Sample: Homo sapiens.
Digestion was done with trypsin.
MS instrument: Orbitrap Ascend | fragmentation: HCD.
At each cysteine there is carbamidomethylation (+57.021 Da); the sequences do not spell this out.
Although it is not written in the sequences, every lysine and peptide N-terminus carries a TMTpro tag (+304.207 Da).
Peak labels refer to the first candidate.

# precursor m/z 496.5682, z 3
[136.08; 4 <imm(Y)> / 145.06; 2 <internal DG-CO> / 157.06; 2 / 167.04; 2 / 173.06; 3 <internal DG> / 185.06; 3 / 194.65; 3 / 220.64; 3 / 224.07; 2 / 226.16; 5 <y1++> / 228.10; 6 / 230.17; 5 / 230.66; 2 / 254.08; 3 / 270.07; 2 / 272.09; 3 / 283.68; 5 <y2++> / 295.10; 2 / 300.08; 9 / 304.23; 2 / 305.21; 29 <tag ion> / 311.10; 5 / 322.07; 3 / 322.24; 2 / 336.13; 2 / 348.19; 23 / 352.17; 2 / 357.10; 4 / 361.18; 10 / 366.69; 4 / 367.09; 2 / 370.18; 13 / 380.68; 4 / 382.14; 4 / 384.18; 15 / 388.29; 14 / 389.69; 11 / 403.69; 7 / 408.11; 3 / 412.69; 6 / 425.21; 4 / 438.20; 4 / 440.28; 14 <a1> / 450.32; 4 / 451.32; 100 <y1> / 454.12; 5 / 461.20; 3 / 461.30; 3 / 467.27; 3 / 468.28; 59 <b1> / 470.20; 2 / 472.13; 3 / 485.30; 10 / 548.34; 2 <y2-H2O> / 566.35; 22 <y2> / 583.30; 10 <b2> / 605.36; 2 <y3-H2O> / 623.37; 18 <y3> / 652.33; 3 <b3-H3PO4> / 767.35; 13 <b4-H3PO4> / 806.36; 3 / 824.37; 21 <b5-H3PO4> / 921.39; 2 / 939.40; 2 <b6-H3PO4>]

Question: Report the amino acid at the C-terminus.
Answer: Lysine, symbol K.

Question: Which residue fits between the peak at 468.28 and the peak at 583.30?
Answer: They sit 115.02 apart, and that matches aspartate (D) (residue mass 115.03).

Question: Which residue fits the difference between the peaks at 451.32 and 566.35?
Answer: Between the peaks lies a gap of 115.03, matching aspartate (D), for which the residue mass is 115.03.

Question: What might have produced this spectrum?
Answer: YDS[Phospho]DGDK
Match confidence: 0.99
Next best: none

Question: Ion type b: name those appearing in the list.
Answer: b1 and b2.

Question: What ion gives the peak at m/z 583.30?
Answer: m/z 583.30 = b2; the first 2 residues (YD), charge 1+.

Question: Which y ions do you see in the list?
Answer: y1, y2 and y3.

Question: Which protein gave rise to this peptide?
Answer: Transducin-like enhancer protein 1 (TLE1, Q04724), residues 237 to 243 (shared; other genes: 1).